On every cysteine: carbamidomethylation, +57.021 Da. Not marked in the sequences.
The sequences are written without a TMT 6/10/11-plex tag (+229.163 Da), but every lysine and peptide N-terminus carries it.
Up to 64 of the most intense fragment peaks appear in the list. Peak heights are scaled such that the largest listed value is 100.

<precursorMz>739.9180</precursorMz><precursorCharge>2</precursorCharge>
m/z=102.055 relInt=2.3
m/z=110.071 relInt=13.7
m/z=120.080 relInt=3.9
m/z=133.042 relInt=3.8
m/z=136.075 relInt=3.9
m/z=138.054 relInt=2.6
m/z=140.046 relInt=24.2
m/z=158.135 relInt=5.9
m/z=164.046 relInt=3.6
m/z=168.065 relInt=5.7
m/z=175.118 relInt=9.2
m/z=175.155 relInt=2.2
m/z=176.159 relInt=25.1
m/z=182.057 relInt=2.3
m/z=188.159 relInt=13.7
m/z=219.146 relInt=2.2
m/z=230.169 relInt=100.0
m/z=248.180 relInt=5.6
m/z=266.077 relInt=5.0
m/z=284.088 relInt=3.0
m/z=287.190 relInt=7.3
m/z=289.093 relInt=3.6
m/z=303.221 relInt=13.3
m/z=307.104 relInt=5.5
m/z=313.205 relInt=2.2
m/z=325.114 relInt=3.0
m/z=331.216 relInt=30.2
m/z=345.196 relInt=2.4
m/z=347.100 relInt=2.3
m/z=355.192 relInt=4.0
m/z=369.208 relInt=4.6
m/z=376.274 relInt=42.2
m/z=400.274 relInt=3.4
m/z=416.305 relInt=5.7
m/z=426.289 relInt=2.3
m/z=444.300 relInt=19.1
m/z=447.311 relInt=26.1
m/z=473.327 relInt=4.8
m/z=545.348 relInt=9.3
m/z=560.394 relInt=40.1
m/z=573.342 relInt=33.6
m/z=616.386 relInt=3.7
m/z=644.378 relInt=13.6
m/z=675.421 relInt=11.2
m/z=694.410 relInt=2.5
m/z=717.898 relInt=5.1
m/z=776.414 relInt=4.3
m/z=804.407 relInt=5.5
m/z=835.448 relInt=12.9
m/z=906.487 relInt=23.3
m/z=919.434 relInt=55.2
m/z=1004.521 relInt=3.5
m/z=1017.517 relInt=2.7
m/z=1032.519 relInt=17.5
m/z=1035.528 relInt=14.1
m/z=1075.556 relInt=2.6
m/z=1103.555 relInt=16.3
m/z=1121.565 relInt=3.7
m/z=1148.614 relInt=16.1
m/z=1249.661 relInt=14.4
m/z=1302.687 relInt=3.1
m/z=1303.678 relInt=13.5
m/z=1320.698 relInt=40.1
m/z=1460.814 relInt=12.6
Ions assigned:
Imm-E 102.055
Imm-C(cam) 133.042
whole tag 230.169
a1 303.221
b1 331.216
ACD internal 347.100
y1 376.274
a2 416.305
b2-18 426.289
b2 444.300
y2 447.311
a3 545.348
y3 560.394
b3 573.342
a4 616.386
b4 644.378
y4 675.421
a5 776.414
b5 804.407
y5 835.448
y6 906.487
b6 919.434
a7 1004.521
y7-18 1017.517
b7 1032.519
y7 1035.528
a8 1075.556
b8 1103.555
y8 1148.614
Best match: TLEACDLAK
Posterior probability: 99%
PTMs: only the fixed ones
Molecular formula: C58[13C]8H113N13[15N]2O20S
Monoisotopic mass: 1477.8216 Da
Precursor error: -0.1 ppm
Bond coverage: 8 of 8
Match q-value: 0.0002
Protein: Multidrug resistance-associated protein 4-like (NEMVEDRAFT_v1g115547, A7SEN5)
Neutral mass: 1477.821 Da
Order not shown by the fragments: none

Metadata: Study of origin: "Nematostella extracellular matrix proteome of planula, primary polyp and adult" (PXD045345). The sample under study is from Nematostella vectensis. Sample conditions: material: decellularized mesoglea (extracellular matrix). Enzyme used for proteolysis: trypsin. The mass spectrometer used for acquisition was Q Exactive.